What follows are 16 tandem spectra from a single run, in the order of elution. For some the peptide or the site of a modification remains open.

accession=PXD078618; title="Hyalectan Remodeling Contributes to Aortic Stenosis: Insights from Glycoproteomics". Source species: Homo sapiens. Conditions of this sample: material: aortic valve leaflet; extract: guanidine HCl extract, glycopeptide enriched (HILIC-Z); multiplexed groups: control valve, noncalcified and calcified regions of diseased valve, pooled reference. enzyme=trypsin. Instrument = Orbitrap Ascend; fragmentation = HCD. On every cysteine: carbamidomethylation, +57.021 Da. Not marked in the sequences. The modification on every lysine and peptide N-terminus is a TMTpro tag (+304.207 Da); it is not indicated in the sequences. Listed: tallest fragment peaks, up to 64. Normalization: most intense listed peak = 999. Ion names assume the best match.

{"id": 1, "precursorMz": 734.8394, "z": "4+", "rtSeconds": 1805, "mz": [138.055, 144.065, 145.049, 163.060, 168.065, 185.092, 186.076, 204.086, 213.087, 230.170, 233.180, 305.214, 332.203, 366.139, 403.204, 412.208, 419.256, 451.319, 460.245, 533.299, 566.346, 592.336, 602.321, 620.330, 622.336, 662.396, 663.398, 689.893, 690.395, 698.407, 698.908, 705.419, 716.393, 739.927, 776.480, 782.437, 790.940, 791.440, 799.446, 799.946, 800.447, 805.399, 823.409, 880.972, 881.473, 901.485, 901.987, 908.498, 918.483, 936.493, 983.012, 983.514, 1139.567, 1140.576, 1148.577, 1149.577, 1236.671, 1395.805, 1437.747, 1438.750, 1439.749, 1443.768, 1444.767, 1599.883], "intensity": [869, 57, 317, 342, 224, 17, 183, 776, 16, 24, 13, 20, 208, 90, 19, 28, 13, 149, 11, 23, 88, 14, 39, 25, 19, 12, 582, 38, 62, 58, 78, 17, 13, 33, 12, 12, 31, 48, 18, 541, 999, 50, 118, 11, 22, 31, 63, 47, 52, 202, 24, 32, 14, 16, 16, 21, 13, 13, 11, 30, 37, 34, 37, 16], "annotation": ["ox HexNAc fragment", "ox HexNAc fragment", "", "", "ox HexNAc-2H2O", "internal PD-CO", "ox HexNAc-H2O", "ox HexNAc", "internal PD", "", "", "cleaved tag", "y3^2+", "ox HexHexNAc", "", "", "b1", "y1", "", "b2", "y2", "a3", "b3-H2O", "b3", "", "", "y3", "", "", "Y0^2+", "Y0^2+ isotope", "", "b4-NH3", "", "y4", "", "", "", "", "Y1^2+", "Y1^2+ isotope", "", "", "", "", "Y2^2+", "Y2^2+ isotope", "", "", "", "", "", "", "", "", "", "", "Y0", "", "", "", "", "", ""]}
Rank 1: N(+1540.53)NSIPDK
Est. probability: 0.90
Protein match: Lactadherin (MFGE8, Q08431)

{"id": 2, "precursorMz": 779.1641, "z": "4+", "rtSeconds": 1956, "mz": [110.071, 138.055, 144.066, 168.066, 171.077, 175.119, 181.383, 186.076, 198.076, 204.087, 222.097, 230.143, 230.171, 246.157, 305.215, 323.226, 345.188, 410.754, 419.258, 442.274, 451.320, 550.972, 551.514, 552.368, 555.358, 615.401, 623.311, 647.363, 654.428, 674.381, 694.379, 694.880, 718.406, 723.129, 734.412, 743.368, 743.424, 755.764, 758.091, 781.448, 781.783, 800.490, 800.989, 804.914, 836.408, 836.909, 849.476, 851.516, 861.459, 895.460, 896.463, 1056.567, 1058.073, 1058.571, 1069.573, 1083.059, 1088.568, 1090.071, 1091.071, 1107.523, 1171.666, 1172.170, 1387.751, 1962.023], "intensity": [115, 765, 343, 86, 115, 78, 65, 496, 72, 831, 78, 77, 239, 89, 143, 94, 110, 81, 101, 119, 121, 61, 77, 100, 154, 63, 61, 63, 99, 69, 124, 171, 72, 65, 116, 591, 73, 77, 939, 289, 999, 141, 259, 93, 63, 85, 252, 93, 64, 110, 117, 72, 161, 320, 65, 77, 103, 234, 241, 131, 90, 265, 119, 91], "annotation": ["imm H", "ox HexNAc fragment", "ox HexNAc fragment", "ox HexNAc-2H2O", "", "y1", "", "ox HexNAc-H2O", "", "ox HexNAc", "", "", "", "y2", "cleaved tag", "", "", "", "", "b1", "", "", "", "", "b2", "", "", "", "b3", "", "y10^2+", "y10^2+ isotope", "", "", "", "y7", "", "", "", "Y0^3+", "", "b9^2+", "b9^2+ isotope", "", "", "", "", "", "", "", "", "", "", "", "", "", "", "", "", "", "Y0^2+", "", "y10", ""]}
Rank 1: HLVTTVPKDPEAAEAR, carrying O-linked sugar of composition HexNAc3Hex1 (+771.291 Da) at an undetermined site
Est. probability: 0.90

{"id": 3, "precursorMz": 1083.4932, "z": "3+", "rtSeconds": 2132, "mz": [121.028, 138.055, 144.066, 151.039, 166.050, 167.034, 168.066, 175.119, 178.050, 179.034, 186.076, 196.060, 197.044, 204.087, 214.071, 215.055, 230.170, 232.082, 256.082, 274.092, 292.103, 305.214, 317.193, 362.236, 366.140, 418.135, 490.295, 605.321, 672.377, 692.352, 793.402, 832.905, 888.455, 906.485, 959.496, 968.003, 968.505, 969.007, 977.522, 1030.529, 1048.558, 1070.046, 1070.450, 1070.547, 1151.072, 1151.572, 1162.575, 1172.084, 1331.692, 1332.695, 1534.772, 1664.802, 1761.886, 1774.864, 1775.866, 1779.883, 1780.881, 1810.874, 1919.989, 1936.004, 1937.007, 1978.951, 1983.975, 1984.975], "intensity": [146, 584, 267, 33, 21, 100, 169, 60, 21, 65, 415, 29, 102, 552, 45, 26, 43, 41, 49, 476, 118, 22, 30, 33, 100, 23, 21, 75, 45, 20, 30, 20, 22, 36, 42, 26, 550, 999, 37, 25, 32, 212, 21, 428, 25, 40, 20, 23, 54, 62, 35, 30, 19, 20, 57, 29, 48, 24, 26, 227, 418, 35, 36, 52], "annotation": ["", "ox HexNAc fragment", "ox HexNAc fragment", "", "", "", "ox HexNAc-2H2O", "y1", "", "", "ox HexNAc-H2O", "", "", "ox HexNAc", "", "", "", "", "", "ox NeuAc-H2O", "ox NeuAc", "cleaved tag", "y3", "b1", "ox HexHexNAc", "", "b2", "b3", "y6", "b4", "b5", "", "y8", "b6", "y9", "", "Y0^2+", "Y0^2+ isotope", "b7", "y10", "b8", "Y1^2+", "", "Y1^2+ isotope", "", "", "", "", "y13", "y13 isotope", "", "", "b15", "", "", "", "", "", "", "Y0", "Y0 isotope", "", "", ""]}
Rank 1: GQDSTIAASEQQVAAR plus O-linked sugar of composition HexNAc2Hex2NeuAc2 (+1312.455 Da), site not determined
Est. probability: 0.90

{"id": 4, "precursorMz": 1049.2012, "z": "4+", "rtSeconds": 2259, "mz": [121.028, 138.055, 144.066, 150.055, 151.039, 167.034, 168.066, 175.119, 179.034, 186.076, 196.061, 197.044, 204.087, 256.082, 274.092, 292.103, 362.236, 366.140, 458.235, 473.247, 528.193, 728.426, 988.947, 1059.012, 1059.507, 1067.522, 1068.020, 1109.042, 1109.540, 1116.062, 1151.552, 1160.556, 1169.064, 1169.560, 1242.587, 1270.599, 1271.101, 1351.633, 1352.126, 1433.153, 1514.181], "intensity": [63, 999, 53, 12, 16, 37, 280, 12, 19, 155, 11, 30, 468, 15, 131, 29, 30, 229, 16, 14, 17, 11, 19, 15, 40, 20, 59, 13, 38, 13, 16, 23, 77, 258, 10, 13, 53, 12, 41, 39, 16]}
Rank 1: not identified

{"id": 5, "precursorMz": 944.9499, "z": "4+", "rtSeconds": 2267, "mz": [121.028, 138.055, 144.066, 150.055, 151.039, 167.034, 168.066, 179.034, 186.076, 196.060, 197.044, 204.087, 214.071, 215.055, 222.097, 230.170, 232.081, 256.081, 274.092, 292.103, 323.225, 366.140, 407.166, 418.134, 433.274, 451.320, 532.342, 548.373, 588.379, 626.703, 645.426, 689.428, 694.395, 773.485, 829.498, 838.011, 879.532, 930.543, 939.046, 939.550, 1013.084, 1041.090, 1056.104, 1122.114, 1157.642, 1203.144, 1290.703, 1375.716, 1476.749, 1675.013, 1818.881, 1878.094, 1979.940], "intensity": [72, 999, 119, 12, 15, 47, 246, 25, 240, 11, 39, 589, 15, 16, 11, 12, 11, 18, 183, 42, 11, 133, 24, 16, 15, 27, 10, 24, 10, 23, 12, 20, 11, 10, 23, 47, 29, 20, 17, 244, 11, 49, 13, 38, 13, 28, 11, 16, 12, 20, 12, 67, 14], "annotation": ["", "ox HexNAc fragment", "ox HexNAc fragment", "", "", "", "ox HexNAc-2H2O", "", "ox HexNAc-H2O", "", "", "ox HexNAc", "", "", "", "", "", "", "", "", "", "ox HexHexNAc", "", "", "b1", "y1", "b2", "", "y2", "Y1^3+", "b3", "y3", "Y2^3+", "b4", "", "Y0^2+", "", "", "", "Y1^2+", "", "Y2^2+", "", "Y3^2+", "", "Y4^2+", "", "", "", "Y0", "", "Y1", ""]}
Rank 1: QVIQNVTHK carrying about 2102 Da of N-glycan of unsettled composition
Est. probability: 0.90

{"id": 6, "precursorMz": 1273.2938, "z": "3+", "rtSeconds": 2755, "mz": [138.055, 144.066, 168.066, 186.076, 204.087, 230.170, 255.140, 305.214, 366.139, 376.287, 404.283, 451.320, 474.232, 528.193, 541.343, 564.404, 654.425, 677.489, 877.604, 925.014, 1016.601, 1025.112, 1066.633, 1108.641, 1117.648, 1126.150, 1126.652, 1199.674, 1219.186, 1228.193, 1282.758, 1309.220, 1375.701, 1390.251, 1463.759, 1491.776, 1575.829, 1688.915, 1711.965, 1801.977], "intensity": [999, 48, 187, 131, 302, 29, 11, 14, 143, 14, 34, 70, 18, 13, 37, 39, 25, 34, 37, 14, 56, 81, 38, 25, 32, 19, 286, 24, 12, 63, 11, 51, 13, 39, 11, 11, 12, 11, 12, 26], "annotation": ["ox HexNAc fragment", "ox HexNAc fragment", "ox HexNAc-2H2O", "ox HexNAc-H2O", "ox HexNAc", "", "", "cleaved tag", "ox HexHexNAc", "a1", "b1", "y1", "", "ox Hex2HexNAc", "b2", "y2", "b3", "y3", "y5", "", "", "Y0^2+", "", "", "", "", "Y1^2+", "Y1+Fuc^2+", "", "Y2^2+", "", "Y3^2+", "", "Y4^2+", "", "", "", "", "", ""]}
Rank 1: VHIN(+1768.64)TTSDSILLK
Est. probability: 0.90
Protein match: Target of Nesh-SH3 (ABI3BP, Q7Z7G0)

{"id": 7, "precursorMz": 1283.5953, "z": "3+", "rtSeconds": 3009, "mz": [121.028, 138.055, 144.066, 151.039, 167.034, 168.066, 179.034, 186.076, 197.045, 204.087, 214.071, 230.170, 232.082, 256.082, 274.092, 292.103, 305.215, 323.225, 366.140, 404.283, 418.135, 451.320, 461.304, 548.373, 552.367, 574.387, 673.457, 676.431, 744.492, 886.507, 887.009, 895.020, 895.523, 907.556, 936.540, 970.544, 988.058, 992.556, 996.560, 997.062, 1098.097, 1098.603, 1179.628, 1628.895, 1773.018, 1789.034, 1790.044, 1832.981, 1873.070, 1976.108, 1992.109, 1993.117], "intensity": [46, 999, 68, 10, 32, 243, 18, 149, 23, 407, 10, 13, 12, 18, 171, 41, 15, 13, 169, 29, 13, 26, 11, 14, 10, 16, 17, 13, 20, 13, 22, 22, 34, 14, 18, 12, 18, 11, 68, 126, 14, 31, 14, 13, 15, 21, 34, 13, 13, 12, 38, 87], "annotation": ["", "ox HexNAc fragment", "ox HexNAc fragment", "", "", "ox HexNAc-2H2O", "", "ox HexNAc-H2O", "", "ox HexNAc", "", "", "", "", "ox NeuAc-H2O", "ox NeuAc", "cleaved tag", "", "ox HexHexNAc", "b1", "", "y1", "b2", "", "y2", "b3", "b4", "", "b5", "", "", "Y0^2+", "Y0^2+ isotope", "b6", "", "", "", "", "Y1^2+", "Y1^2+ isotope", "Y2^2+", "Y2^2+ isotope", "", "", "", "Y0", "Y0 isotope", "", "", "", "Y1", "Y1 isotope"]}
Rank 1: VGLVAYSNETK with an N-glycan of about 2060 Da, composition not settled
Est. probability: 0.90

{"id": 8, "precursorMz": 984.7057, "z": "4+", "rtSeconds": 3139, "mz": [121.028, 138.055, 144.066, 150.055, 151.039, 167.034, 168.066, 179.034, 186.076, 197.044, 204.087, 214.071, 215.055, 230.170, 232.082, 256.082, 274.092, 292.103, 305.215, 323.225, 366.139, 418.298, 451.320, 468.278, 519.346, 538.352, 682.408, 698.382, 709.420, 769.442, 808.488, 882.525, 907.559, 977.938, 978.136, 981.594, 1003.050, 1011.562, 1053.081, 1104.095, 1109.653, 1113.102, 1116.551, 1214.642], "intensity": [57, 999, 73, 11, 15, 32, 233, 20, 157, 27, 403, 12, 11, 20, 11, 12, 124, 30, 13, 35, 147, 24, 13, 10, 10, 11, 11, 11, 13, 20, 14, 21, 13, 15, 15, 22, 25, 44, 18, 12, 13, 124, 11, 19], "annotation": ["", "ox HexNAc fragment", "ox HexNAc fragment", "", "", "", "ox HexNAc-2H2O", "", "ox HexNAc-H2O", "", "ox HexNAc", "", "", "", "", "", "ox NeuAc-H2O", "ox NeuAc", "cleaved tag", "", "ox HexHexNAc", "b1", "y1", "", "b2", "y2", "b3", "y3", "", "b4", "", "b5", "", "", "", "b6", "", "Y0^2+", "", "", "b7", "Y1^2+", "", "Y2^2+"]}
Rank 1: ITYSIVQTN(+1913.68)CSK
Est. probability: 0.90
Protein match: Kininogen-1 (KNG1, P01042)

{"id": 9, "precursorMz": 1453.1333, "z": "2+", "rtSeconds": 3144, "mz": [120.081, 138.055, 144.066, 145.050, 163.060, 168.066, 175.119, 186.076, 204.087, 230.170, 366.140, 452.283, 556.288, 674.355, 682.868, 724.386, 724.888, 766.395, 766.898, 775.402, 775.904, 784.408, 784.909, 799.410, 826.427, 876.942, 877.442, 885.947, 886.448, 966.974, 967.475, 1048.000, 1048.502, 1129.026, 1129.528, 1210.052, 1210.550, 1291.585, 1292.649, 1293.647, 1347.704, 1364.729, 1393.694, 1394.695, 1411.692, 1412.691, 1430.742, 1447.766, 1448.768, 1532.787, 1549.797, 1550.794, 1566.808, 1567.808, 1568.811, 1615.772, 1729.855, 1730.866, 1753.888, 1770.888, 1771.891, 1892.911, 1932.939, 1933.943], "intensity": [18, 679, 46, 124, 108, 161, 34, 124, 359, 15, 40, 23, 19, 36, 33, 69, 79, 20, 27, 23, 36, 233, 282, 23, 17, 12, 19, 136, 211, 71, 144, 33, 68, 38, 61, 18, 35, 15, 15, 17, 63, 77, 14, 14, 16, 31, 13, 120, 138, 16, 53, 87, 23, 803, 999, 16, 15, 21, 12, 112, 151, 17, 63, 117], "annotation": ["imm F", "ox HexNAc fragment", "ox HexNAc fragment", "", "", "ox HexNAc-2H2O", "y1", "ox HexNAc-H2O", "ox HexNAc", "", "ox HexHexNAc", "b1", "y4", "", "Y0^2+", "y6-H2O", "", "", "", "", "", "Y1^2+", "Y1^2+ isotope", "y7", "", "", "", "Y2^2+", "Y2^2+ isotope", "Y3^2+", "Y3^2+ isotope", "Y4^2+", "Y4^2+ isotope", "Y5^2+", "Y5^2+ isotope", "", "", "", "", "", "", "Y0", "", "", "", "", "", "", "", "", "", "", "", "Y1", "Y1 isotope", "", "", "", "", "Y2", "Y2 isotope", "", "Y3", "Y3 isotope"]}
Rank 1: FN(+1540.53)GSVSFFR
Est. probability: 0.90
Protein match: Microfibril-associated glycoprotein 4 (MFAP4, P55083)

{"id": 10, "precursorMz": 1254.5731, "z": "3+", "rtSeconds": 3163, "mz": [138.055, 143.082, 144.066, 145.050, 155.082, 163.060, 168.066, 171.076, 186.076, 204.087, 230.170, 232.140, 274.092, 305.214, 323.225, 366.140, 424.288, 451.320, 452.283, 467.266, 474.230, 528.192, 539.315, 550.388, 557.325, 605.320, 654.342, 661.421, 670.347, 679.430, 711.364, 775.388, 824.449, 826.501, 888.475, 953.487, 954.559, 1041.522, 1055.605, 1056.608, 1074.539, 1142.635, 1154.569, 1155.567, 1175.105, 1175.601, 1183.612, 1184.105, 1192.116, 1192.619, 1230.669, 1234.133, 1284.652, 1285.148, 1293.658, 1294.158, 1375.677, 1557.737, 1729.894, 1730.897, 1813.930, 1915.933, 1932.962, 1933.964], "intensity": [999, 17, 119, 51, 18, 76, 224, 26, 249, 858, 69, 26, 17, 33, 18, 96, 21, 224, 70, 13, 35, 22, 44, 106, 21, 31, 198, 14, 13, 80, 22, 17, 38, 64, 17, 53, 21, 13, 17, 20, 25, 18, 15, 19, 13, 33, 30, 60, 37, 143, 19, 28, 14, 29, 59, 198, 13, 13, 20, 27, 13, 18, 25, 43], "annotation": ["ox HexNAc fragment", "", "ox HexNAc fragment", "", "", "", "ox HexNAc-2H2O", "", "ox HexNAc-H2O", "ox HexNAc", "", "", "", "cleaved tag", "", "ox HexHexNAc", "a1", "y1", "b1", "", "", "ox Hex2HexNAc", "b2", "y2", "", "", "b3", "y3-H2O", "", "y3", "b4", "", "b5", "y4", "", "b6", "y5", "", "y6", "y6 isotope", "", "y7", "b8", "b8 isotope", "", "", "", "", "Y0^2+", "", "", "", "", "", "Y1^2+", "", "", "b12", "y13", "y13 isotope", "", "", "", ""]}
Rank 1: FSDGLESN(+1378.48)SSTQFEVK
Est. probability: 0.90

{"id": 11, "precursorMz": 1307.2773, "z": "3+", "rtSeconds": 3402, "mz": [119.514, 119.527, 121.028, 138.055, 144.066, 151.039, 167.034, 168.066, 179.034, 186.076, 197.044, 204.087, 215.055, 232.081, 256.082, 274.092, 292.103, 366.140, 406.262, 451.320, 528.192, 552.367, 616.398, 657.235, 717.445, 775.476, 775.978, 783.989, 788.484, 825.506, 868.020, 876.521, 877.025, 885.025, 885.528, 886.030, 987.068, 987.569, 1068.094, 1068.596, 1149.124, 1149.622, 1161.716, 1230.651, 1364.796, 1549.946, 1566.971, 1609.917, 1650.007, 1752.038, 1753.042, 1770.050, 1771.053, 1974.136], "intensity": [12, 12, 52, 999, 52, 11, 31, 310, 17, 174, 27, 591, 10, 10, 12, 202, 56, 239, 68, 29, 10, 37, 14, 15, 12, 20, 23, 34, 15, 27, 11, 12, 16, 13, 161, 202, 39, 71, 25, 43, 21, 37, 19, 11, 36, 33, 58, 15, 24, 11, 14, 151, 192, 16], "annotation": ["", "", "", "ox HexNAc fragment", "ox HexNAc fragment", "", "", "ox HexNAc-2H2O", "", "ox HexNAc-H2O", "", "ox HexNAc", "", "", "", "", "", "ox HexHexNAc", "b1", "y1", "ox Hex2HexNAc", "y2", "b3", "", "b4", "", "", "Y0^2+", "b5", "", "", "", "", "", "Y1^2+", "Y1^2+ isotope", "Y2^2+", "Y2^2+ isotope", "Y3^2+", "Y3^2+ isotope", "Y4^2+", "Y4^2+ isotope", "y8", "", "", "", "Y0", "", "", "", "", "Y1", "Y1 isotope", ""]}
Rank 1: TPLTANITK with an N-glycan of about 2353 Da, composition not settled
Est. probability: 0.90

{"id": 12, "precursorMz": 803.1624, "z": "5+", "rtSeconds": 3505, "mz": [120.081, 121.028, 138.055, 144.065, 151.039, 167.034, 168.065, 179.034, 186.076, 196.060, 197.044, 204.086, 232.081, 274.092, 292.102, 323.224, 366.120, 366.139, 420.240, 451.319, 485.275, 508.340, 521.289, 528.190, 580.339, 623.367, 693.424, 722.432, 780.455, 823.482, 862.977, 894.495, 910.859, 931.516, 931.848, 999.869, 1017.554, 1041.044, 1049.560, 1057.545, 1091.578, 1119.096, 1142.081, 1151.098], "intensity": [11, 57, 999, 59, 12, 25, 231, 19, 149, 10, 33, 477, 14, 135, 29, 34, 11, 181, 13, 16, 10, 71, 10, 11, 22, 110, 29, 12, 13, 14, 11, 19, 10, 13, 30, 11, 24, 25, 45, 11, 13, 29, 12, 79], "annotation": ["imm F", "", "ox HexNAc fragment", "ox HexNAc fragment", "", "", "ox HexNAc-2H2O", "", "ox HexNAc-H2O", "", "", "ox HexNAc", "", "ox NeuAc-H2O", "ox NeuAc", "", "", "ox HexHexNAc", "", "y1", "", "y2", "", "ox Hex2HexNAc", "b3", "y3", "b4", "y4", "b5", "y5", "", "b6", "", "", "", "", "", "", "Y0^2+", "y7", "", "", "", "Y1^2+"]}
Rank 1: GAFISN(+1913.68)FSM(+15.99)TVDGK
Est. probability: 0.90
Protein match: Inter-alpha-trypsin inhibitor heavy chain H2 (ITIH2, P19823)

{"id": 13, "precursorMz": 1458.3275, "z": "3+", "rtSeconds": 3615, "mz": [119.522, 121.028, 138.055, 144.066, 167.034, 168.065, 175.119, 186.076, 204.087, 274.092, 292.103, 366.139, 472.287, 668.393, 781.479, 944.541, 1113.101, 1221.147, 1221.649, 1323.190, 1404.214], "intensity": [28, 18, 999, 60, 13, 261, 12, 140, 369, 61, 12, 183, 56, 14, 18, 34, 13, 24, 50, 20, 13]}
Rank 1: no reliable match

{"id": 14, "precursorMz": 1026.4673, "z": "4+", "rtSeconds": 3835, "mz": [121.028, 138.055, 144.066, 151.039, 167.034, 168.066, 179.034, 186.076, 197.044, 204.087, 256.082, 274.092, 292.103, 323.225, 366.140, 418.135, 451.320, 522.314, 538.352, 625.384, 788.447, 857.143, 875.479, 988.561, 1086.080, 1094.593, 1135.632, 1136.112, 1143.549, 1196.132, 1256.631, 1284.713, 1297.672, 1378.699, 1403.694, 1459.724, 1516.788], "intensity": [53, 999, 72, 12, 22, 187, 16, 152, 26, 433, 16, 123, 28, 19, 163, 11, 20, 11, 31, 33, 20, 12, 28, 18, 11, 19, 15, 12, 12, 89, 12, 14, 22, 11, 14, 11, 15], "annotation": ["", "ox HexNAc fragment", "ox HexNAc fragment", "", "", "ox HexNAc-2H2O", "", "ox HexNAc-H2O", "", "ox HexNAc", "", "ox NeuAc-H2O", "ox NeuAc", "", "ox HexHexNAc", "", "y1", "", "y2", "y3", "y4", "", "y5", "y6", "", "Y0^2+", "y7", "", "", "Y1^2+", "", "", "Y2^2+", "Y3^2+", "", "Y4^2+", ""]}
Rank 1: N(+1913.68)ETYQLFLSYSSK isolated at M+1
Est. probability: 0.90
Protein match: Complement component C9 (C9, P02748)

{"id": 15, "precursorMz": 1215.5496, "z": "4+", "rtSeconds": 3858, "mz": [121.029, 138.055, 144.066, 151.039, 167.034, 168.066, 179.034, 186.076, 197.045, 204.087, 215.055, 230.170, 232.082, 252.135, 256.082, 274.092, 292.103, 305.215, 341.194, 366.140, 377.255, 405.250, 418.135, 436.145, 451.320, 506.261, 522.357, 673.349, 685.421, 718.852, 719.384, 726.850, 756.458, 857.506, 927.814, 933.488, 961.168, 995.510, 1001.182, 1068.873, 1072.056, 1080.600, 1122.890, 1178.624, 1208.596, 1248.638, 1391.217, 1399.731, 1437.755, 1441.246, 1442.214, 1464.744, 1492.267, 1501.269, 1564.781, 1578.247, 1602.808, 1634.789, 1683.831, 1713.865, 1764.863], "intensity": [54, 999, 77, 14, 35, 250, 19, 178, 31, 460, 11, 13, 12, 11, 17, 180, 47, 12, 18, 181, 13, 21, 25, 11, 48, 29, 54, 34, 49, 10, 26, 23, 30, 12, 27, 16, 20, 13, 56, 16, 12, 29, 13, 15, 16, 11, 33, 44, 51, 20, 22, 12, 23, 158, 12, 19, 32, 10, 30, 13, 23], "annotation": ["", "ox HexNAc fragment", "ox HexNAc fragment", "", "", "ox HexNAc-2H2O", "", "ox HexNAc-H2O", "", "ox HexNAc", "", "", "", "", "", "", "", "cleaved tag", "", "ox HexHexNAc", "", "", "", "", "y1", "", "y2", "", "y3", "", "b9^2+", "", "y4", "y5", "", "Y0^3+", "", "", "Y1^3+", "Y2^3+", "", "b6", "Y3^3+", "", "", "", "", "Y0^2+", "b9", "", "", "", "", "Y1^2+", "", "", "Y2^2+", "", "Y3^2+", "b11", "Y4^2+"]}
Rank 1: YELRVDLEDFENNTAYAK with an N-glycan of about 2061 Da, composition not settled
Est. probability: 0.90

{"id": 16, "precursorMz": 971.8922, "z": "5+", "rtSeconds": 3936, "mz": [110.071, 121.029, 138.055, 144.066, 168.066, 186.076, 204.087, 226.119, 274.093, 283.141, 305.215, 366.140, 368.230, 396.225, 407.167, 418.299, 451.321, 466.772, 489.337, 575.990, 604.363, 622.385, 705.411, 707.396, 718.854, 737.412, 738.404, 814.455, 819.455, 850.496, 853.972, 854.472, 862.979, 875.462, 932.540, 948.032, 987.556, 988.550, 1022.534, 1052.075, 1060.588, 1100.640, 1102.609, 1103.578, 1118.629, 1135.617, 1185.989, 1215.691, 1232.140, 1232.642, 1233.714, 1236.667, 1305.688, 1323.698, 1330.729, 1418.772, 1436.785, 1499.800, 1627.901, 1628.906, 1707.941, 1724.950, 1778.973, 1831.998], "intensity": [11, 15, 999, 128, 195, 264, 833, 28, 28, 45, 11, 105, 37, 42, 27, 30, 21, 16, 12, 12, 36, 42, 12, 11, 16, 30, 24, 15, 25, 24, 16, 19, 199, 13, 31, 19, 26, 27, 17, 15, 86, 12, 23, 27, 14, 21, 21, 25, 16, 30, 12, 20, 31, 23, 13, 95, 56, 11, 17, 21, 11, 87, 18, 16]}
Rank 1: no confident match